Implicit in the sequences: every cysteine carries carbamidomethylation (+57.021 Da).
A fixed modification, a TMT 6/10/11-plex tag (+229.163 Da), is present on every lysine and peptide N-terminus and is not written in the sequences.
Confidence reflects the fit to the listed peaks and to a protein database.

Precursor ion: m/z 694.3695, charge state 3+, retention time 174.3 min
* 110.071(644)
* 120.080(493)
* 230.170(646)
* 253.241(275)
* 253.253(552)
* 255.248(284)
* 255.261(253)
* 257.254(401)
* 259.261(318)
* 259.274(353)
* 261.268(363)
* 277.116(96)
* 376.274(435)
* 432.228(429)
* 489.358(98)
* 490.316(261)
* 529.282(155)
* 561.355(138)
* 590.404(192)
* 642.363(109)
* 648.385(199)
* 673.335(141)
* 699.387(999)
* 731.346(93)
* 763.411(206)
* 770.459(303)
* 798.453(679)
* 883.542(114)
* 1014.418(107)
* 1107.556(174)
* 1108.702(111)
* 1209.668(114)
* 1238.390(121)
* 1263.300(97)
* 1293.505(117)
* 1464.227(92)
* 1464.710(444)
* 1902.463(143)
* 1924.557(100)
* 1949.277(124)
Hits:
1) SDPIGVLFEMDSANK | 99%
Precursor error: -2.4 ppm; Matched intensity: 46%; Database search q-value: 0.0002; From protein: C2 domain-containing protein (MGAL_10B045130, A0A8B6EBS6); Location: 36-50; Order taken from the database: S1-D2, L7-M10
Assigned peaks:
- F immonium, 120.08
- intact tag, 230.17
- y1, 376.27
- b2, 432.23
- y2, 490.32
- b3, 529.28
- y3, 561.36
- b4, 642.36
- y4, 648.39
- b5, 699.39
- y5, 763.41
- a6, 770.46
- b6, 798.45

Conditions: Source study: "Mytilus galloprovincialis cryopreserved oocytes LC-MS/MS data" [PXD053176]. The sample under study is from Mytilus galloprovincialis. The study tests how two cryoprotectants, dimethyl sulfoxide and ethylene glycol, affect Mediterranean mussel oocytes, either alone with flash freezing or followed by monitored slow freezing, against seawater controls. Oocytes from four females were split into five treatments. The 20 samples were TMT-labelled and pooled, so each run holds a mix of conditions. Conditions of this sample: material: oocytes; multiplexed conditions: seawater control, DMSO 1.5 M, ethylene glycol 1.5 M, each cryoprotectant with flash freezing or monitored slow freezing; fraction: 5. Digested with trypsin. Instrument | LTQ Orbitrap Elite.